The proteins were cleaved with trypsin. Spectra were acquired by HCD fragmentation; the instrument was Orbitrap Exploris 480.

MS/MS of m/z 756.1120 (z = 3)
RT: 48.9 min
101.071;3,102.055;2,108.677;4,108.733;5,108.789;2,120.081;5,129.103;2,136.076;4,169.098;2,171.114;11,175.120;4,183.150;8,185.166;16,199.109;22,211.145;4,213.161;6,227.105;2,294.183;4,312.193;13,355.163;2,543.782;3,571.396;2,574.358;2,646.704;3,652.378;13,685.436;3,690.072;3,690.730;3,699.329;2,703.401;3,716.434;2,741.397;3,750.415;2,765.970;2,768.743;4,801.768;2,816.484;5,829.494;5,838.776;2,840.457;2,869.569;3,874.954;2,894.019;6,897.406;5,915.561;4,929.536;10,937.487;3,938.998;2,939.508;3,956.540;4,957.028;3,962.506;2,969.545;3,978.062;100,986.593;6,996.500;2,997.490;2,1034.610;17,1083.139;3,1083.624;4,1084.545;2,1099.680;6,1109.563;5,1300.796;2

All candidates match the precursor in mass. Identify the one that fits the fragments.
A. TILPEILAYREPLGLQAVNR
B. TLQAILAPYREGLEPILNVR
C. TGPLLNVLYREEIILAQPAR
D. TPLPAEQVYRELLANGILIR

Final answer: D, TPLPAEQVYRELLANGILIR. b and y ions with a match: 2 for A, 2 for B, 2 for C and 12 for D.

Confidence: very likely, 90%
Peak assignments:
imm Q 101.071
imm E 102.055
imm Y 136.076
int PA 169.098
a2 171.114
y1 175.120
int PL-CO 183.150
b2 199.109
int PL 211.145
b3-H2O 294.183
b3 312.193
y5 571.396
y17(3+) 652.378
y6 685.436
y18(3+) 690.072
y14(2+) 829.494
y8 869.569
y15(2+) 894.019
y16(2+) 929.536
y17-NH3(2+) 969.545
y17(2+) 978.062
y18(2+) 1034.610
y19(2+) 1083.139